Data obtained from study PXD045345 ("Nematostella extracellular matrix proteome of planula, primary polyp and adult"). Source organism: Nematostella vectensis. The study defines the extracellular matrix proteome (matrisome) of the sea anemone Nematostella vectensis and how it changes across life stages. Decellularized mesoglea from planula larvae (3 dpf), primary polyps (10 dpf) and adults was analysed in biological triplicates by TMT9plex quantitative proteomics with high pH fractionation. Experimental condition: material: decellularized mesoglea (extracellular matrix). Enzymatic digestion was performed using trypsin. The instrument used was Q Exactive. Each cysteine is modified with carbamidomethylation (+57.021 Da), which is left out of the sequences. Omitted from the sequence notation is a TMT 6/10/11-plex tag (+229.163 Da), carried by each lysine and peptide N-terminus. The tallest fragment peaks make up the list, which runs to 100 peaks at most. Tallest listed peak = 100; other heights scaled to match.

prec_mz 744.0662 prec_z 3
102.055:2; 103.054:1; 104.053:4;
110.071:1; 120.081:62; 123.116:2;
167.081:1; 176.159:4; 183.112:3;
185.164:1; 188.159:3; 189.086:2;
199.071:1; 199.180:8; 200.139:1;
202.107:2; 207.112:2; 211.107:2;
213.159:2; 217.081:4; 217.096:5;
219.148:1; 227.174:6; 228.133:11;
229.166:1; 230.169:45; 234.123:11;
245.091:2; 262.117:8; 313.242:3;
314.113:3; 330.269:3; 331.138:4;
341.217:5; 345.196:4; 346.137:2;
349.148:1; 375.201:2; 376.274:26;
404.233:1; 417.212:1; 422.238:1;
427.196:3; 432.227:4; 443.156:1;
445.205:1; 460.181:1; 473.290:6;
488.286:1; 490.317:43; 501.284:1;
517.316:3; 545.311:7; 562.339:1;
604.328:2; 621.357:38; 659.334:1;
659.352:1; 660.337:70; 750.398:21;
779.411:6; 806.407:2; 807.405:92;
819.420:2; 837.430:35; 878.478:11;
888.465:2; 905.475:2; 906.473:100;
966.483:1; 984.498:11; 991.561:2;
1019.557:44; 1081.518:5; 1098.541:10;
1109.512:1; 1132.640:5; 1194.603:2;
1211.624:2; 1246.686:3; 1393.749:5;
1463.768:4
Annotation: 376.27 [y1 +K] | 490.32 [y2 +N] | 621.36 [y3 +M] | 750.40 [y4 +E] | 837.43 [y5 +S] | 984.50 [y6 +F] | 1098.54 [y7 +N] | 1211.62 [y8 +L] | 345.20 [b1 +D] | 432.23 [b2 +S] | 545.31 [b3 +I] | 660.34 [b4 +D] | 807.41 [b5 +F] | 906.47 [b6 +V] | 1019.56 [b7 +L] | 1132.64 [b8 +L] | 1246.69 [b9 +N] | 1393.75 [b10 +F] | 473.29 [y2-NH3] | 604.33 [y3-NH3] | 819.42 [y5-H2O] | 966.48 [y6-H2O] | 1081.52 [y7-NH3] | 1194.60 [y8-NH3] | 888.47 [b6-H2O] | 1463.77 [b11-NH3] | 404.23 [a2] | 517.32 [a3] | 779.41 [a5] | 878.48 [a6] | 991.56 [a7] | 185.16 [internal-VL-CO] | 189.09 [internal-SE-CO] | 199.07 [internal-SE-H2O] | 199.18 [internal-LL-CO] | 200.14 [internal-LN-CO] | 213.16 [internal-VL] | 217.08 [internal-SE] | 227.17 [internal-LL] | 228.13 [internal-LN] | 234.12 [internal-NF-CO] | 262.12 [internal-NF] | 331.14 [internal-NFS-H2O] | 341.22 [internal-LLN] | 349.15 [internal-NFS] | 375.20 [internal-LNF] | 488.29 [internal-LLNF] | 102.06 [imm E] | 104.05 [imm M] | 120.08 [imm F] | 230.17 [tag ion]
Peptide call: DSIDFVLLNFSEMNK
Confidence: 99%
PTMs: only the fixed ones
Monoisotopic mass: 2229.1757 Da
Intensity explained: 92%
Backbone bonds with an ion: 14 of 14
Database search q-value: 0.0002
Species: Nematostella vectensis
Order taken from the database: none